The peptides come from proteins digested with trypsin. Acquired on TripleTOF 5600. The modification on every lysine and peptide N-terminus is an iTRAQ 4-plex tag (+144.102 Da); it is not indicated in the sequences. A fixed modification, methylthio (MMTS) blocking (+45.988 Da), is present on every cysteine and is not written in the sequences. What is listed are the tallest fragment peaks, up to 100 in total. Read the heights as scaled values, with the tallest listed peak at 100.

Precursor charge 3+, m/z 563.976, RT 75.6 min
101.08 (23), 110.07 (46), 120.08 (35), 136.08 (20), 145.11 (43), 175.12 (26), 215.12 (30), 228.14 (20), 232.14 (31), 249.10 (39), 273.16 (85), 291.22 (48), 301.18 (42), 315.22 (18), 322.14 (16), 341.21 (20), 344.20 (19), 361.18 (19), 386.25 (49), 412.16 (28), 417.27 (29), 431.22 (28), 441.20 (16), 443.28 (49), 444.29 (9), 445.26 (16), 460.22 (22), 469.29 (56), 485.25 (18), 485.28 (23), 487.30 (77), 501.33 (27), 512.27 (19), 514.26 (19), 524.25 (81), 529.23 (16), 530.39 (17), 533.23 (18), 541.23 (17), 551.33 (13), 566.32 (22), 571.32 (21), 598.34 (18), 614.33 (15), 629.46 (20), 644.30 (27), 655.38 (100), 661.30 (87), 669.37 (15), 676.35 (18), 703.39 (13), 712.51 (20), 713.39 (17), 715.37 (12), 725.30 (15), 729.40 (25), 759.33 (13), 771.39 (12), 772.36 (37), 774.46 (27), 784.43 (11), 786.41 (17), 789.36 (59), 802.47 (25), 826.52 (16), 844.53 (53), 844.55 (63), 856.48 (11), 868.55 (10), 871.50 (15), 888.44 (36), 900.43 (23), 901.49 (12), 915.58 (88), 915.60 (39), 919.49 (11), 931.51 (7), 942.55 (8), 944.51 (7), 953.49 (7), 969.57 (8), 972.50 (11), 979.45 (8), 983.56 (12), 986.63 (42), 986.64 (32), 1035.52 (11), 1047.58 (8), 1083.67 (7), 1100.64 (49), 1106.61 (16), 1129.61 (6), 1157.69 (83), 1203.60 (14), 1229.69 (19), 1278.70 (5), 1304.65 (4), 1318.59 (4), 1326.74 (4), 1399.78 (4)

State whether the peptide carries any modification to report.
No modification to report.

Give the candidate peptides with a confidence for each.
QLTPAFVQHYEGR
Chance of being right: 90%

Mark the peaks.
H immonium (110.07); F immonium (120.08); Y immonium (136.08); intact tag (145.11); y2 (232.14); y3 (361.18); b2 (386.25); b3-H2O (469.29); b3 (487.30); y4 (524.25); b5 (655.38); y5 (661.30); y6 (789.36); b6 (802.47); y7 (888.44); y8 (1035.52); y10 (1203.60); y11 (1304.65)

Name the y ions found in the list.
y2, y3, y4, y5, y6, y7, y8, y10 and y11.